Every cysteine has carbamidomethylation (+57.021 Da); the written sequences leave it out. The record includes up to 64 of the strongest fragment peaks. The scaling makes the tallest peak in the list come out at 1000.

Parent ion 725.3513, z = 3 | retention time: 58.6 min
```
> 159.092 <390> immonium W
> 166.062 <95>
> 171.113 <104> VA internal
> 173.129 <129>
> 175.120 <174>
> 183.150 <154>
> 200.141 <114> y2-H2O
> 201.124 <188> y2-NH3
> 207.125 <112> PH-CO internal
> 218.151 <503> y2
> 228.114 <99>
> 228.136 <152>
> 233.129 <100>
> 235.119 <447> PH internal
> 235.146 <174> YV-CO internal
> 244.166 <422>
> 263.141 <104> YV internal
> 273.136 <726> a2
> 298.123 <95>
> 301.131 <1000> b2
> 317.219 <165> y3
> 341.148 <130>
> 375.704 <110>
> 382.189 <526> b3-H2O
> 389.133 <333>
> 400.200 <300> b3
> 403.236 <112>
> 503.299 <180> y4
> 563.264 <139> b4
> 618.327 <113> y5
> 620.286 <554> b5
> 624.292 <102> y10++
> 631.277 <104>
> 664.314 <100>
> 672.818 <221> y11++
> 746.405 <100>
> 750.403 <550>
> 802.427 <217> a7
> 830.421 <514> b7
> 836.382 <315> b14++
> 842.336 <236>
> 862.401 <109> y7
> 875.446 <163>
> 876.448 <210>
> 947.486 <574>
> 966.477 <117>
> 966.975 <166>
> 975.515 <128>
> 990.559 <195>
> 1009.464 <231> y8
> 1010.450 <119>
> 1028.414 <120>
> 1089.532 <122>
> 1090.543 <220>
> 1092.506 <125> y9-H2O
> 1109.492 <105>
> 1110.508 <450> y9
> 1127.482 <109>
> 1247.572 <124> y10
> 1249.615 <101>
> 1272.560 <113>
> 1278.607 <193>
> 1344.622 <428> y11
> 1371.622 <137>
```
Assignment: HYVYGPIPHTFEDDWVAK
Est. probability: 99%
Modified residues: none; Formula: C104H140N24O28; Share of listed intensity explained: 59%; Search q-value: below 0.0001; Protein match: Cytochrome c oxidase subunit 4 (LOC113935939, A0A6J2F5P8); Protein positions: 123-140; Organism: Zalophus californianus; Neutral mass: 2173.032 Da; Stretches of unproven order: H1-Y2, P6-I7, E12-D13, A17-K18

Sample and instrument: The sample was taken from Zalophus californianus. Proteomics of cerebrospinal fluid from stranded California sea lions to find candidate biomarkers of domoic acid toxicosis. Animals were grouped as acute toxicosis (n=8), chronic toxicosis (n=19) or no toxicosis (n=13), with 40 post-mortem CSF samples analysed label-free. Recorded for this sample: material: cerebrospinal fluid; setting: stranded animals in rehabilitation, collected post-mortem. Cleavage enzyme: trypsin. MS/MS acquired on Orbitrap Fusion Lumos.